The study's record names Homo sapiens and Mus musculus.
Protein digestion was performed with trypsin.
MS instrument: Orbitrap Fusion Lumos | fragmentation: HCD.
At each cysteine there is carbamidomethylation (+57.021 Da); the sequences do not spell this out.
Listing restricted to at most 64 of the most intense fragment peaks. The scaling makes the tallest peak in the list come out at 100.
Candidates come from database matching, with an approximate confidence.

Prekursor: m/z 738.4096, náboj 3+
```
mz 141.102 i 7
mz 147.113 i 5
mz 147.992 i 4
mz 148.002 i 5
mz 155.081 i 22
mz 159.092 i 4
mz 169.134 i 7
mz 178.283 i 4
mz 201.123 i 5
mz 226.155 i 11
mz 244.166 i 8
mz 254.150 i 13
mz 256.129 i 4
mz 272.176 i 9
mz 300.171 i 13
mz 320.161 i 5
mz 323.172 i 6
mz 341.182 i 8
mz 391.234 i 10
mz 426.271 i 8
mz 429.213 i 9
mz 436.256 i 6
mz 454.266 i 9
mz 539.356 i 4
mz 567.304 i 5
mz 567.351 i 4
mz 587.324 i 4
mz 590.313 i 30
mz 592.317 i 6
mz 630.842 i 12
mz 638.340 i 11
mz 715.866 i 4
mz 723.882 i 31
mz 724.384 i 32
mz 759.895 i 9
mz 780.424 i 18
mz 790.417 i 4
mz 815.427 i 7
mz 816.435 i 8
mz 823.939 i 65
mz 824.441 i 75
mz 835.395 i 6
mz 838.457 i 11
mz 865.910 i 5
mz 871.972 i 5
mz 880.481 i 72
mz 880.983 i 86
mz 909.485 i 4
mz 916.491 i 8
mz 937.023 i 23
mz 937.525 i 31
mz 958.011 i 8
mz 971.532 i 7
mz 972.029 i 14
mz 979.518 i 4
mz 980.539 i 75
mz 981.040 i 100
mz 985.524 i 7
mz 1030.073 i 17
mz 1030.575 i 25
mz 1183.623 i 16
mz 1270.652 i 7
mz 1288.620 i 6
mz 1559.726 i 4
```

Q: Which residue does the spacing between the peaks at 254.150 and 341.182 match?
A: gap=87.032; residue=serine (S); residue mass=87.032

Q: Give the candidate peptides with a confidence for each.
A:
  GPVSLLSLWSNRINTANSRK - confident, 99%

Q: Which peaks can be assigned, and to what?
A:
  147.113 y(1)+
  155.081 b(2)+
  159.092 imm(W)
  201.123 internal SL
  226.155 a(3)+
  254.150 b(3)+
  323.172 b(4)-H2O+
  341.182 b(4)+
  426.271 a(5)+
  436.256 b(5)-H2O+
  454.266 b(5)+
  539.356 a(6)+
  567.351 b(6)+
  587.324 y(10)++
  630.842 y(11)++
  723.882 y(12)++
  724.384 y(12)++ 13C
  780.424 y(13)++
  790.417 y(7)+
  815.427 y(14)-NH3++
  823.939 y(14)++
  824.441 y(14)++ 13C
  871.972 y(15)-NH3++
  880.481 y(15)++
  880.983 y(15)++ 13C
  937.023 y(16)++
  937.525 y(16)++ 13C
  971.532 y(17)-H2O++
  972.029 y(17)-NH3++
  980.539 y(17)++
  981.040 y(17)++ 13C
  1030.073 y(18)++
  1030.575 y(18)++ 13C
Likely also present: LWEVQCESPTFTVAWHPK [z=3] - y(2)+ 244.166, b(2)+ 300.171, b(3)+ 429.213, y(4)+ 567.304, y(5)+ 638.340, y(7)+ 838.457, y(8)+ 985.524, y(10)+ 1183.623, y(11)+ 1270.652, y(13)+ 1559.726